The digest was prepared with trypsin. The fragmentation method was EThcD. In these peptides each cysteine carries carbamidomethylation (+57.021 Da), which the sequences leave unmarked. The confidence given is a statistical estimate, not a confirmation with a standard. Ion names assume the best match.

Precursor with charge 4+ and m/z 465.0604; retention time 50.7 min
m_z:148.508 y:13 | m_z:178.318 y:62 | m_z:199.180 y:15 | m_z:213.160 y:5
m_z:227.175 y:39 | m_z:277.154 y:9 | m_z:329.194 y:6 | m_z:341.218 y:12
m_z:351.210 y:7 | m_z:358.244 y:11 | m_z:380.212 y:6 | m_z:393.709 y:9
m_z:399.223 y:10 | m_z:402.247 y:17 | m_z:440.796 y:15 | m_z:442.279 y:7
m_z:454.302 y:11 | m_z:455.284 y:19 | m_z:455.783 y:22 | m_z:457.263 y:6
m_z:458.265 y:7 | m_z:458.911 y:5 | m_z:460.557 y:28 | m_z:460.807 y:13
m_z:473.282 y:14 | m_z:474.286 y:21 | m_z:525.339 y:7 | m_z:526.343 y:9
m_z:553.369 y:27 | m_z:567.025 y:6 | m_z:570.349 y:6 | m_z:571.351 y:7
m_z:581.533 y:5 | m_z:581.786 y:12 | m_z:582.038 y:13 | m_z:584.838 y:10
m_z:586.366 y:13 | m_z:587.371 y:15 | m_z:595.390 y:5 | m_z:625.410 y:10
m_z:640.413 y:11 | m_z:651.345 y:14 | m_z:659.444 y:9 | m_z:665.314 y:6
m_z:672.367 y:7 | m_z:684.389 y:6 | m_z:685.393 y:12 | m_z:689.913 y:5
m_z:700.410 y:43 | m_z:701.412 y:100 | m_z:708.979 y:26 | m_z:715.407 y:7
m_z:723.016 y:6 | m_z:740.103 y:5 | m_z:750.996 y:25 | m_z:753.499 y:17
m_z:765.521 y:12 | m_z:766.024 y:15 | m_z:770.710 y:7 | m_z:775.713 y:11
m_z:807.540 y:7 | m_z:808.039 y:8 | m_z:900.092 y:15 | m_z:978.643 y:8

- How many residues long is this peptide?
  It has 16 residues.

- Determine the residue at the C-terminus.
  The residue is lysine (K).

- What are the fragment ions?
  329.19: z3 | 341.22: b3 | 358.24: c3 | 440.80: c7++ | 442.28: z4 | 454.30: y12+++ | 460.56: p-H2O++++ | 460.81: p-NH3++++ | 553.37: c9++ | 640.41: z6 | 659.44: c11++ | 708.98: c12++ | 751.00: z13++ | 753.50: z7 | 765.52: c13++ | 766.02: c13++ iso1 | 978.64: z9

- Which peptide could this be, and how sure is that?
  QVIRPLRKPLVVLTPK
Probability: 0.99
Runners-up: none in contention

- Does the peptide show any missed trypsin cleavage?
  After R7; 1 in total.

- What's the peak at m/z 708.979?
  m/z: 708.979 | Ion: c12++ | Description: the first 12 residues (QVIRPLRKPLVV), charge 2+